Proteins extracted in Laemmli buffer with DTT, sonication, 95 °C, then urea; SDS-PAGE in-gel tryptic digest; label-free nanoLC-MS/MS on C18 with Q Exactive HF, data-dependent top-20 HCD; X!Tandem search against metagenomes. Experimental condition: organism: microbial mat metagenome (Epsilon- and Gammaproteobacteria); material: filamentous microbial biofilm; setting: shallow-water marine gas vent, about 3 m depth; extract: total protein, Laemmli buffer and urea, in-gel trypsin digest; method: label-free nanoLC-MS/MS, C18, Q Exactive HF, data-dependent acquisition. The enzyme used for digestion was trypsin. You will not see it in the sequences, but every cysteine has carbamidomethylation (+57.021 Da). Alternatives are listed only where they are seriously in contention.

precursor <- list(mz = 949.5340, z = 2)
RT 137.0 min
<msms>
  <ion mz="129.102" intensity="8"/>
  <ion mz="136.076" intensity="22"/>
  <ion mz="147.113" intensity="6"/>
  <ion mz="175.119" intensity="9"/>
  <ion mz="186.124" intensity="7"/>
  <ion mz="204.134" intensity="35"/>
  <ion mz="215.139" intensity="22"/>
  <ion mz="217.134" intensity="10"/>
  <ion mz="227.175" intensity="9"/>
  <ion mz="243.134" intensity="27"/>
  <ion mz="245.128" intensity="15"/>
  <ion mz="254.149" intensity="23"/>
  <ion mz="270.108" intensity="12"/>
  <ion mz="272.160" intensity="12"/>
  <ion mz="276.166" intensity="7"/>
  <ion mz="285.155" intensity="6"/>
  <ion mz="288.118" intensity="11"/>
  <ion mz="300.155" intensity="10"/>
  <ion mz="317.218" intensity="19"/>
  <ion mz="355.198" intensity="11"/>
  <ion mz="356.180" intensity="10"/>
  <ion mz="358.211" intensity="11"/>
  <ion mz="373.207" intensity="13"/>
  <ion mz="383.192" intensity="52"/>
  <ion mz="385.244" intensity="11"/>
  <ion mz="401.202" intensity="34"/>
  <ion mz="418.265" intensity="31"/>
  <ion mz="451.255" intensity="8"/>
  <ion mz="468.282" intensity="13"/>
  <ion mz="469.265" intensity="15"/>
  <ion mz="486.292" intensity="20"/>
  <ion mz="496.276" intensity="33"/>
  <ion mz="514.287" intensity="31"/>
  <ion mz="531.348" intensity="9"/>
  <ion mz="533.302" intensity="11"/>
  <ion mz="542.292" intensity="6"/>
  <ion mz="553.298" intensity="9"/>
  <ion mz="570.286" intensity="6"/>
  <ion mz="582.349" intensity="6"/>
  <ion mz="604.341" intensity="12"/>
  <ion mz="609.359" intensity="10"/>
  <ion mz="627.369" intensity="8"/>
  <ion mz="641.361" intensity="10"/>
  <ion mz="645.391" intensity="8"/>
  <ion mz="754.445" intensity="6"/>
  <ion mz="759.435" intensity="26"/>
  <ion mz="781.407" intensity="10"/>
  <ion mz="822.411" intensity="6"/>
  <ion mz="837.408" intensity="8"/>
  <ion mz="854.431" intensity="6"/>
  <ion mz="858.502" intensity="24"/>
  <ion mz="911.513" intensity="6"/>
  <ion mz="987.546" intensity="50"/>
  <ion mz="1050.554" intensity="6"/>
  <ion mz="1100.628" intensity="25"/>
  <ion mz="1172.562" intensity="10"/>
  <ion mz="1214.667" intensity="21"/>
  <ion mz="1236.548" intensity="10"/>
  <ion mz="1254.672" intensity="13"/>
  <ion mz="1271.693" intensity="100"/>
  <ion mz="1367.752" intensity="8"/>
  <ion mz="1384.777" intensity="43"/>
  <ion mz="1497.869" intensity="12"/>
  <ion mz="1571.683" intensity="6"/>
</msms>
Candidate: not identified